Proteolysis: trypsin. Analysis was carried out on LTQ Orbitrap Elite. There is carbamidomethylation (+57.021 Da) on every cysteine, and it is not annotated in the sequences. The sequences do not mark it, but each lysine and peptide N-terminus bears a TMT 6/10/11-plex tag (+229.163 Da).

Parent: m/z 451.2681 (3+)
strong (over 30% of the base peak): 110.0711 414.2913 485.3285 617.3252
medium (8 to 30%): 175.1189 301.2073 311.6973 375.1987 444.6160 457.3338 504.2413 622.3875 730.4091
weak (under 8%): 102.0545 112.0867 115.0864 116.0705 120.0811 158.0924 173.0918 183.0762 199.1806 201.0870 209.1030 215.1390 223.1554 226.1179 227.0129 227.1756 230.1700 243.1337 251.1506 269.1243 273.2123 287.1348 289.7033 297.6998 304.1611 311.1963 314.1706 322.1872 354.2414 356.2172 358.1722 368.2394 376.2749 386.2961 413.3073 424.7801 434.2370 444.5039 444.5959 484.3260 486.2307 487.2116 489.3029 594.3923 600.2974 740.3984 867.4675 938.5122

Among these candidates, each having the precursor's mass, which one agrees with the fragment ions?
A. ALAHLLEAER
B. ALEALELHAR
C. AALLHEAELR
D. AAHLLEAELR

Choice A, ALAHLLEAER. Tally of matched b and y ions: 17 for A, 4 for B, 7 for C and 7 for D.

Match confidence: firm, 99%
Annotated peaks:
102.0545,imm E
110.0711,imm H
112.0867,imm R-NH3
158.0924,y1-NH3
173.0918,int EA-CO
175.1189,y1
183.0762,int EA-H2O
199.1806,int LL-CO
201.0870,int EA
209.1030,int AH
215.1390,int LE-CO
223.1554,int HL-CO
227.1756,int LL
230.1700,whole tag
243.1337,int LE
251.1506,int HL
273.2123,a1
287.1348,y2-NH3
301.2073,b1
304.1611,y2
311.6973,b4 2+
314.1706,int LEA
322.1872,int LAH
356.2172,int LLE
358.1722,y3-NH3
368.2394,b5 2+
375.1987,y3
386.2961,a2
414.2913,b2
424.7801,b6 2+
434.2370,y7 2+
457.3338,a3
485.3285,b3
486.2307,y4-H2O
487.2116,y4-NH3
489.3029,b7 2+
504.2413,y4
594.3923,a4
600.2974,y5-NH3
617.3252,y5
622.3875,b4
730.4091,y6
867.4675,y7
938.5122,y8